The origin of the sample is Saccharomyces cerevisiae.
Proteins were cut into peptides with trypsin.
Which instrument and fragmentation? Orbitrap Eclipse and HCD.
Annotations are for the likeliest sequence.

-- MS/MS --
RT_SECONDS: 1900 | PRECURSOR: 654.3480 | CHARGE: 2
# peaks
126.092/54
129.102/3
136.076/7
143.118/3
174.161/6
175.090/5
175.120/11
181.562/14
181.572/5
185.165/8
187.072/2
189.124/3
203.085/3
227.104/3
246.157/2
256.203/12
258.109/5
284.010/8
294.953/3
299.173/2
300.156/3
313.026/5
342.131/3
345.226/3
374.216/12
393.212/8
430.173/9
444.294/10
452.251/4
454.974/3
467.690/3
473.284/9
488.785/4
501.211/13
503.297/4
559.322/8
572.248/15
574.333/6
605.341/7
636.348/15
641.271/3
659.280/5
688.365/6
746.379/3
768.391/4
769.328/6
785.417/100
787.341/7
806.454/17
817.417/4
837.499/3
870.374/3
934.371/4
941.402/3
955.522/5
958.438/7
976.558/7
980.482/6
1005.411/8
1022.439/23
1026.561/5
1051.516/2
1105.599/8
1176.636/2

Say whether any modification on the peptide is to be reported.
Yes. Modification(s): acetylation on K4 and acetylation on K5.

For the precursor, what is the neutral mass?
Taking the proton mass 1.00728 off the m/z and then multiplying by 2 gives 1306.681 Da.

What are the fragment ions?
126.092 immonium K(ac)-NH3; 136.076 immonium Y; 143.118 immonium K(ac); 175.090 a2; 175.120 y1; 203.085 b2; 246.157 y2; 374.216 y4; 473.284 y5; 488.785 y8(2+); 636.348 y6; 806.454 y7; 976.558 y8; 1105.599 y9; 1176.636 y10

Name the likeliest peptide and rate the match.
MAEK(+42.01)K(+42.01)YVGAAR
Probability correct: 90%

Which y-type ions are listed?
y1, y2, y4, y5, y6, y7, y8, y9 and y10.

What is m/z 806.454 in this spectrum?
m/z 806.454 is due to y7, that is, the last 7 residues (KYVGAAR), charge 1+.

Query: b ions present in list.
b2.